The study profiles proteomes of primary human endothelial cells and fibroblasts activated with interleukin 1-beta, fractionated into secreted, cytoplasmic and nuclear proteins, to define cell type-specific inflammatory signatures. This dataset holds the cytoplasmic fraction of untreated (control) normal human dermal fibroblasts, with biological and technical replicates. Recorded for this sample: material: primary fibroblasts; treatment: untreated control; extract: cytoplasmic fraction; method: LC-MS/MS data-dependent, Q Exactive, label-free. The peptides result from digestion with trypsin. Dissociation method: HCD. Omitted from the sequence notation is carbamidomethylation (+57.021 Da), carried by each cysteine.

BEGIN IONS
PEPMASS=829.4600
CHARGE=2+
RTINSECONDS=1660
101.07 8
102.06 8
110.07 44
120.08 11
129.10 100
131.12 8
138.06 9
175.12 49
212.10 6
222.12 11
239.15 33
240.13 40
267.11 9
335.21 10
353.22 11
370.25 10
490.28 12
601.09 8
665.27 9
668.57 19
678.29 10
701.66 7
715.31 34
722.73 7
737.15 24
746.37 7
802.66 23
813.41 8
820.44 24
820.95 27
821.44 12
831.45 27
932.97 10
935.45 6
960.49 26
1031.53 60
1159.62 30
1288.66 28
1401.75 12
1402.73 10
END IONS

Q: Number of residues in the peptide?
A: Its length is 14 residues.

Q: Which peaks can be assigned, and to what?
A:
- y(1), 175.12
- y(4), 490.28
- y(7), 831.45
- y(8), 960.49
- y(9), 1031.53
- y(10), 1159.62
- y(11), 1288.66
- y(12), 1401.75
- b(3), 370.25
- b(2)-H2O, 239.15
- b(2)-NH3, 240.13
- b(3)-NH3, 353.22
- a(1), 101.07
- precursor-H2O 2+, 820.44
- precursor-NH3 2+, 820.95
- imm E, 102.06

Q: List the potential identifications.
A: QKLEKAENQVLAMR
ID confidence: secure, 99%
Also possible: none close

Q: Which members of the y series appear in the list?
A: y1, y4, y7, y8, y9, y10, y11 and y12.